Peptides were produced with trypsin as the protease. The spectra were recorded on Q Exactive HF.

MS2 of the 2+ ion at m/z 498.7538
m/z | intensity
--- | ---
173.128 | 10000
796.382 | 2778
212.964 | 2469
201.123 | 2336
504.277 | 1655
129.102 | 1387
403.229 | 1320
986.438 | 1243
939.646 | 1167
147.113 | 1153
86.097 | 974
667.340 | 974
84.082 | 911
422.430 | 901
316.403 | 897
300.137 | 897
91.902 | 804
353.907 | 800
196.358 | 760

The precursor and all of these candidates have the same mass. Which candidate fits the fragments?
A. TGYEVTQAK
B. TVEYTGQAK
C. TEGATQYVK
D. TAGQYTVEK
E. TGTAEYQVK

It is B, TVEYTGQAK.

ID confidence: confident
Interpreted peaks: immonium K-NH3 (84.08) | y1-H2O (129.10) | y1 (147.11) | a2 (173.13) | b2 (201.12) | y4 (403.23) | y5 (504.28) | y6 (667.34) | y7 (796.38)